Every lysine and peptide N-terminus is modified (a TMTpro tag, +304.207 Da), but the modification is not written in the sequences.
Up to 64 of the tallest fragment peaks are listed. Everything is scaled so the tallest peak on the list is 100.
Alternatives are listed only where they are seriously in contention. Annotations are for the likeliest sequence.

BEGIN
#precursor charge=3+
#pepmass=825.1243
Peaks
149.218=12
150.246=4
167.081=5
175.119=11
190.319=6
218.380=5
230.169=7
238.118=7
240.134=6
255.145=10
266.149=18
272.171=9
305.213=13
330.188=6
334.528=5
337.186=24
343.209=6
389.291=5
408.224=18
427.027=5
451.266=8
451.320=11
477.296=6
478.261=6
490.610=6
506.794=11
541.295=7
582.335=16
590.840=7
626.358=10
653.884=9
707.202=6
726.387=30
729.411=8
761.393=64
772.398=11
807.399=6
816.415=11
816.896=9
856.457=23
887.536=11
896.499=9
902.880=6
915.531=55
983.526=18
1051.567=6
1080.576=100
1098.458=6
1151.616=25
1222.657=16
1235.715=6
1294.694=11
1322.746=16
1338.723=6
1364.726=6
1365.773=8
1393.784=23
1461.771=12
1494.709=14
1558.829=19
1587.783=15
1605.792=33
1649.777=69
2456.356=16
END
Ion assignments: y1 at 175.119; y2 at 272.171; y3 at 343.209; y6 at 582.335; y8 at 726.387; y10 at 896.499; y11 at 983.526; y12 at 1080.576; y13 at 1151.616; y14 at 1222.657; y16 at 1364.726; y17 at 1461.771; y18 at 1558.829; b6 at 915.531; b7++ at 506.794; b9++ at 590.840; b10++ at 626.358; b11 at 1322.746; b12 at 1393.784; y2-NH3 at 255.145; a6 at 887.536; int PAA at 240.134; int PPA at 266.149; int PPAA at 337.186; int PPAAA at 408.224; cleaved tag at 305.213
Rank 1: RAP[+15.9949]AAQPPAAAAPSAVGSPAAAPR, 70%

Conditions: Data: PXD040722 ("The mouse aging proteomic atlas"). The sample was prepared from Mus musculus. Proteins were digested with trypsin. Measurements were performed with Orbitrap Fusion Lumos as the instrument.